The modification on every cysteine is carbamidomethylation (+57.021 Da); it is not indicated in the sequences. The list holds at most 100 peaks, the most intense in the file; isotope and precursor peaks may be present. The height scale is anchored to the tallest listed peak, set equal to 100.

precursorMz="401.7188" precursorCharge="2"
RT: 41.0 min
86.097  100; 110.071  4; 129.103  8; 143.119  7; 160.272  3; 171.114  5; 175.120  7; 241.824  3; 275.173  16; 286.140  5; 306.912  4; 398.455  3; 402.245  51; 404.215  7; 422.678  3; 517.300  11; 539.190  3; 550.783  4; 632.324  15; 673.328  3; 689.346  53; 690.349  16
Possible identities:
#1 LGDLEGAK, probability 99%
Modified residues: none
Calculated monoisotopic mass: 801.4232 Da
Explained intensity: 74%
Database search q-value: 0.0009
Measured neutral mass: 801.423 Da
Order not fixed by the main ion series: G6-K8
Assignments:
* 86.097 = L/I immonium
* 129.103 = y1-H2O+
* 143.119 = a2+
* 171.114 = b2+
* 275.173 = y3+
* 286.140 = b3+
* 404.215 = y4+
* 517.300 = y5+
* 632.324 = y6+
* 689.346 = y7+
* 690.349 = y7+ isotope

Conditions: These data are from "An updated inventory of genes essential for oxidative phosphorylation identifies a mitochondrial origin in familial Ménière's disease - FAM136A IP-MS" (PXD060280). Taxonomy: Homo sapiens. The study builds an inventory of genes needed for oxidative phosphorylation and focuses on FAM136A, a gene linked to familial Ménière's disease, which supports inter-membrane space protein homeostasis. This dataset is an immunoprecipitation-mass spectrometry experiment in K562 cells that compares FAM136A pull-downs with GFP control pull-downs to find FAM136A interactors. Proteins were subjected to digestion with trypsin. Note that the data were acquired on Orbitrap Exploris 480 with HCD fragmentation.